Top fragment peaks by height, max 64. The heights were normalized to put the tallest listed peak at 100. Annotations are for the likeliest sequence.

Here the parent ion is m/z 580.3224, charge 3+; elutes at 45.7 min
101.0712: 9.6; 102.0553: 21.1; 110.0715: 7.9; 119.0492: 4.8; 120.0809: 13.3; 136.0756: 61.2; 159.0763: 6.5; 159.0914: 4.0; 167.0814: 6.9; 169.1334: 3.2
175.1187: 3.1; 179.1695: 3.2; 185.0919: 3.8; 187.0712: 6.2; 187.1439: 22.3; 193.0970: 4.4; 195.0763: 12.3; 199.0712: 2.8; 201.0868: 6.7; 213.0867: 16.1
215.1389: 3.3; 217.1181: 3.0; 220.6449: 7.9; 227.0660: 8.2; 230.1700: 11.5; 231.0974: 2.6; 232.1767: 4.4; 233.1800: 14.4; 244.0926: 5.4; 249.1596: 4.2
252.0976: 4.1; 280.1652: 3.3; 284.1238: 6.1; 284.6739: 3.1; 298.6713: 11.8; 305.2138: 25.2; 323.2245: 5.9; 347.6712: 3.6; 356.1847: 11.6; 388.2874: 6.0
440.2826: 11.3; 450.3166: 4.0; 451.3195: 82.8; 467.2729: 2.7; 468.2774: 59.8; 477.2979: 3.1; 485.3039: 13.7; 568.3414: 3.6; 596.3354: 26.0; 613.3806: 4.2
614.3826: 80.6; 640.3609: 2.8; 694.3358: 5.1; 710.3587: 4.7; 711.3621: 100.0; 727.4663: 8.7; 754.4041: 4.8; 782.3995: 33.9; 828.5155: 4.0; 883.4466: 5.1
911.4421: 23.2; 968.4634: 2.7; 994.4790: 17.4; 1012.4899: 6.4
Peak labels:
| m/z | ion |
|---|---|
| 451.3195 | y_1 +K(+304.21) |
| 614.3826 | y_2 +Y |
| 727.4663 | y_3 +L |
| 828.5155 | y_4 +T |
| 468.2774 | b_1 +(+304.21)-Y |
| 596.3354 | b_2 +Q |
| 711.3621 | b_3 +D |
| 782.3995 | b_4 +A |
| 911.4421 | b_5 +E |
| 1012.4899 | b_6 +T |
| 694.3358 | b_3-NH3 |
| 994.4790 | b_6-H2O |
| 440.2826 | a_1 |
| 568.3414 | a_2 |
| 754.4041 | a_4 |
| 883.4466 | a_5 |
| 159.0763 | int. DA-CO |
| 187.0712 | int. DA |
| 187.1439 | int. TL-CO |
| 201.0868 | int. AE |
| 213.0867 | int. ET-H2O |
| 215.1389 | int. TL |
| 231.0974 | int. ET |
| 244.0926 | int. QD |
| 101.0712 | Imm-Q |
| 102.0553 | Imm-E |
| 136.0756 | Imm-Y |
| 305.2138 | whole tag |
Peptide matches: {"(+304.21)-YQDAETLYK(+304.21)": "confident"}
Modified residues: a TMTpro tag on the N-terminus and a TMTpro tag on K9; Error: +1.1 ppm; Intensity explained: 75%; Backbone bonds with an ion: 8 of 8; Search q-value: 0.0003; Taxon: Homo sapiens; Observed mass: 1737.945 Da

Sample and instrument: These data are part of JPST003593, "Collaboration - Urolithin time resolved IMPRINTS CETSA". This one is from Homo sapiens. Time-resolved IMPRINTS-CETSA was used to profile changes in protein thermal stability and abundance in HEK293 cells treated with urolithin. Cells from three biological replicates treated with DMSO or urolithin for 30 min, 2 h, 6 h and 12 h were heated and multiplexed with TMT16 labels, and each multiplex was fractionated before LC-MS. Experimental condition: strain: HEK293; material: cells; fraction: 8. Enzymatic digestion was performed using trypsin. The fragmentation method was HCD, and the measurements were made on Q Exactive.